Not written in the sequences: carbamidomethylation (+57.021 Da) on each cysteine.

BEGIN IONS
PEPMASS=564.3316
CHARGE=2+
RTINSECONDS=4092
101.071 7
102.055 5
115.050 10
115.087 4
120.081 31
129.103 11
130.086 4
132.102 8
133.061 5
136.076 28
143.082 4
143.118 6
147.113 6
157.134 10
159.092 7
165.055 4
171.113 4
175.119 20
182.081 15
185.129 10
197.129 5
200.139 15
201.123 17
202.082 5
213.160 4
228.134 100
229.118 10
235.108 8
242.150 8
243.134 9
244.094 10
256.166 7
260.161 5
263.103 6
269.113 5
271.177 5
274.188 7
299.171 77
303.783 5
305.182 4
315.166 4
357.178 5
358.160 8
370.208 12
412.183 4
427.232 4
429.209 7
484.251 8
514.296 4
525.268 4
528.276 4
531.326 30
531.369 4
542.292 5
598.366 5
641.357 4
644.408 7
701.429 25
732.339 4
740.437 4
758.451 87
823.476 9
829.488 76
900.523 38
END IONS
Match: [Carbamyl]-ALAAGGLGSIVR (90%)
PTMs: carbamylation on the N-terminus | Explained intensity: 69% | From protein: Actin-related protein 2/3 complex subunit 5 (LOC116303499, A0A6P8IPW5) | Protein positions: 130-141 | Precursor neutral mass: 1126.649 Da
Matched peaks: {"175.119": "y1", "274.188": "y2", "531.326": "y5", "644.408": "y6", "701.429": "y7", "758.451": "y8", "829.488": "y9", "900.523": "y10", "115.050": "b1", "228.134": "b2", "299.171": "b3", "370.208": "b4", "427.232": "b5", "484.251": "b6", "514.296": "y5-NH3", "740.437": "y8-H2O", "200.139": "a2", "271.177": "a3", "115.087": "int. AA-CO", "143.082": "int. AA", "143.118": "int. GL-CO", "157.134": "int. LA-CO", "171.113": "int. GL", "185.129": "int. LA", "201.123": "int. SI", "213.160": "int. IV", "256.166": "int. LAA", "315.166": "int. GLGS"}

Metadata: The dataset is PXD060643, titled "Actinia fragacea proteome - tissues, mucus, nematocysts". Sample source (organism): Actinia fragacea. Recorded for this sample: extract: SDT buffer protein extract, trypsin digest. The protease used was trypsin. Measured on Q Exactive HF (HCD).